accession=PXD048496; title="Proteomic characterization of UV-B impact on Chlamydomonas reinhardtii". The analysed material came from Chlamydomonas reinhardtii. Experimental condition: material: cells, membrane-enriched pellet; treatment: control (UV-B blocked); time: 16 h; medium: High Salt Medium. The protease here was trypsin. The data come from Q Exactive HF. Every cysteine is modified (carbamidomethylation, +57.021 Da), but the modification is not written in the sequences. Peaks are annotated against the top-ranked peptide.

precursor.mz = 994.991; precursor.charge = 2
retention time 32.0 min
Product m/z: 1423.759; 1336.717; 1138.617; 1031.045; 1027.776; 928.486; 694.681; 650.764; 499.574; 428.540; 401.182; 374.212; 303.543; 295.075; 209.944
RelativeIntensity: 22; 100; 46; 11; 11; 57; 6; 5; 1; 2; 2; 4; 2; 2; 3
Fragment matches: 1336.717 y13, 928.486 y9, 1138.617 y11, 1423.759 y14, 374.212 y3, 401.182 b4-18, 295.075 internal M(ox)M(ox)
Match: AVTM(ox)M(ox)SPTPLPLSAADAQR, 90%
Elemental formula: C83H141N23O29S2
Matched intensity: 85%
Cleavages seen: 5 of 18
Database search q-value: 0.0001
Protein: Eukaryotic translation initiation factor 3 subunit A (CHLRE_13g564250v5, A0A2K3CZ51)
Taxon: Chlamydomonas reinhardtii
Order taken from the database: A1-M5, P7-T8, P9-L10, P11-D16, A17-R19